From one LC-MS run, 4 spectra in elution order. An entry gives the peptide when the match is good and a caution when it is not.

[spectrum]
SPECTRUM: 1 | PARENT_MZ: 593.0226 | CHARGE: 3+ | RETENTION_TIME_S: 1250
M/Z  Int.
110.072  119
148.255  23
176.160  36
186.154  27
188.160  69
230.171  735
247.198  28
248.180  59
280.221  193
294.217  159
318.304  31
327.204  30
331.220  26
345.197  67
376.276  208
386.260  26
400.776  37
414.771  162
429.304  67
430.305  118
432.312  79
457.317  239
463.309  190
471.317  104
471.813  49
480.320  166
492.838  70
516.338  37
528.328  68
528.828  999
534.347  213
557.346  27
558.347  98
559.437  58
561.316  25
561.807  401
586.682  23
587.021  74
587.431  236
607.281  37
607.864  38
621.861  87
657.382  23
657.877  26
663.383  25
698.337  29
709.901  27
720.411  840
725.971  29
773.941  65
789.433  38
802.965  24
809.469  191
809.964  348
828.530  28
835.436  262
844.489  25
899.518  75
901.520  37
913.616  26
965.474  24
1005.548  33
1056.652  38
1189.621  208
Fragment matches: nothing assigned
First choice: unidentified

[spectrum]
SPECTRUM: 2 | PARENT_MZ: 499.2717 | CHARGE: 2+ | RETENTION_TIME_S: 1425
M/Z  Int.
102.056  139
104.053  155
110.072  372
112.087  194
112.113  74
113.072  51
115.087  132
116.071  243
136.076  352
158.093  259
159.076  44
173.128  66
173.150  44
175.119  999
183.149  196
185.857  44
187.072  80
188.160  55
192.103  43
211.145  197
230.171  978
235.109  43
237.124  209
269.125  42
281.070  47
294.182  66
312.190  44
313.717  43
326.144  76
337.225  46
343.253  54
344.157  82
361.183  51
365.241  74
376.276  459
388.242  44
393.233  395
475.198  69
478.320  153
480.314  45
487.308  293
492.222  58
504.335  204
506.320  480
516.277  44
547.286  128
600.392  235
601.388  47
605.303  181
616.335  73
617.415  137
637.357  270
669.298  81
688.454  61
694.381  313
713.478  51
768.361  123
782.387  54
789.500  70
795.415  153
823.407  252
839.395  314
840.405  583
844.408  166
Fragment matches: nothing assigned
First choice: unknown

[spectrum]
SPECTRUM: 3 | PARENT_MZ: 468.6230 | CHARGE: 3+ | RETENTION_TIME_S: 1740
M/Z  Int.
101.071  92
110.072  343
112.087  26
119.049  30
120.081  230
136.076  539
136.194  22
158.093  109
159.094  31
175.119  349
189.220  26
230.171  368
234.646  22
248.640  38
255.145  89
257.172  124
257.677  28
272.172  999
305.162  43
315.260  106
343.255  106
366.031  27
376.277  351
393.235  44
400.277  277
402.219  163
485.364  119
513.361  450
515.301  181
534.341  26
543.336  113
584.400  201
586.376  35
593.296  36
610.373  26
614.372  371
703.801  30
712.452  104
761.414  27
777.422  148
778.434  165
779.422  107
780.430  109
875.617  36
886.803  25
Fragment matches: nothing assigned
First choice: unassigned

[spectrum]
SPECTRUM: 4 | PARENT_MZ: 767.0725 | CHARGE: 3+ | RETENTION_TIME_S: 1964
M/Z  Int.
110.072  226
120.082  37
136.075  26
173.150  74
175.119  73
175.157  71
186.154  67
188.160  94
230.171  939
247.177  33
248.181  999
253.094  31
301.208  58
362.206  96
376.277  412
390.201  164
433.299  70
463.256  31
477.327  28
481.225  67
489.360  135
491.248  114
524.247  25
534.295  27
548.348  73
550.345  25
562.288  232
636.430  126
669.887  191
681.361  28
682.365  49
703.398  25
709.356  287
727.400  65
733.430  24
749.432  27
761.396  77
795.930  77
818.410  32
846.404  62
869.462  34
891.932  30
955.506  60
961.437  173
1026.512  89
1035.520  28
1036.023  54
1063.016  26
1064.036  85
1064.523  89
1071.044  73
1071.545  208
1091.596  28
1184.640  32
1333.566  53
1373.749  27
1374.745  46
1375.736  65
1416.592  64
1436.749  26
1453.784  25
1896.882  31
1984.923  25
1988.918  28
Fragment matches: nothing assigned
First choice: no confident match

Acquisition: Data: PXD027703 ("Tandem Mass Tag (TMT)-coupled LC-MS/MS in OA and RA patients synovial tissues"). Derived from Homo sapiens. Sample conditions: run type: fraction series; material: synovial tissue; mixed groups: rheumatoid arthritis pools and osteoarthritis pools; extract: high pH reversed-phase peptide fraction. Proteolysis: trypsin. Spectra were recorded on Q Exactive using HCD fragmentation.